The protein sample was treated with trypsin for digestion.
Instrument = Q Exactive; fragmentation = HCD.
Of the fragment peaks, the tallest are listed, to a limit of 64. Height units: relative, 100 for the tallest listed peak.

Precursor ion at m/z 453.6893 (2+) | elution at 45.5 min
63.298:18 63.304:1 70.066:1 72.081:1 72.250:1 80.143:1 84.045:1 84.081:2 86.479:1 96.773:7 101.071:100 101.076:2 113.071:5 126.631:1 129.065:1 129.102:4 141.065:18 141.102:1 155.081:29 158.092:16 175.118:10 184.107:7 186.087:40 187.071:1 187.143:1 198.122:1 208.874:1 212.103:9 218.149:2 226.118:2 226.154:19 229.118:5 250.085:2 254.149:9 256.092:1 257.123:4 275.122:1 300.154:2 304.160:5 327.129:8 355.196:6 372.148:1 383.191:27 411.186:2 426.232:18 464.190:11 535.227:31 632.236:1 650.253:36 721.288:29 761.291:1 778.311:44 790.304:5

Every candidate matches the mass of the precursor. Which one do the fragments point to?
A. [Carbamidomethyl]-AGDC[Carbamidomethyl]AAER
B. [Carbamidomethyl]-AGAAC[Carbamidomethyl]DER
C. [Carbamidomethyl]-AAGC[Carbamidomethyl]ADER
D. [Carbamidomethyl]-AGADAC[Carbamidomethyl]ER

D, peptide [Carbamidomethyl]-AGADAC[Carbamidomethyl]ER. A count of matched b and y ions gives 6 for A, 8 for B, 6 for C and 11 for D.

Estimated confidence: good, 85%
Assignments:
* 175.118 = y1
* 304.160 = y2
* 464.190 = y3
* 535.227 = y4
* 650.253 = y5
* 721.288 = y6
* 778.311 = y7
* 129.065 = b1
* 186.087 = b2
* 257.123 = b3
* 372.148 = b4
* 632.236 = y5-H2O
* 761.291 = y7-NH3
* 101.071 = a1
* 158.092 = a2
* 187.071 = AD internal
* 84.045 = immonium E-H2O